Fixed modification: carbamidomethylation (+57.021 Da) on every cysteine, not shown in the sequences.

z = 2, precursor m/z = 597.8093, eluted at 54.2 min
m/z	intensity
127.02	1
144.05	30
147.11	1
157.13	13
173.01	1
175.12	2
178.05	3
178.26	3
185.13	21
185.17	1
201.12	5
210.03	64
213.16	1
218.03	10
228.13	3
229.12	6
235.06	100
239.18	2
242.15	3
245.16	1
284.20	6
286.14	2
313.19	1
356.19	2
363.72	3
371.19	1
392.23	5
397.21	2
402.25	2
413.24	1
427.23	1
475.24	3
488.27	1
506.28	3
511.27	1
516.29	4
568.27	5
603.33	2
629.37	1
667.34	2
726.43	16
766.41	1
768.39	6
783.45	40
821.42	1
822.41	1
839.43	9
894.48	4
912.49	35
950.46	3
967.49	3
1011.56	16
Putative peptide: (carb)-ALQATVGNSYK 40%; something else 60%
Annotated peaks: y1 = 147.11 | b2 = 228.13 | b3 = 356.19 | y3 = 397.21 | b4 = 427.23 | y9-H2O(2+) = 475.24 | y5 = 568.27 | y6 = 667.34 | y7 = 768.39 | y8-H2O = 821.42 | y8-NH3 = 822.41 | y8 = 839.43 | y9-NH3 = 950.46 | y9 = 967.49

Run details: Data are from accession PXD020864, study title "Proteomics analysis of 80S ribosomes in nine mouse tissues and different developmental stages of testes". Organism(s): Mus musculus. The study profiles the protein composition of 80S monosomes purified from nine adult mouse tissues to look for tissue-specific ribosome heterogeneity. It also profiles testes at 1, 2, 3 and 4 weeks after birth to follow ribosome composition during testis development. Recorded for this sample: material: testis; time: 4 weeks postnatal; extract: 80S ribosome (monosome) proteins. The protein sample was treated with trypsin for digestion. Note that the data were acquired on Orbitrap Fusion Lumos with HCD fragmentation.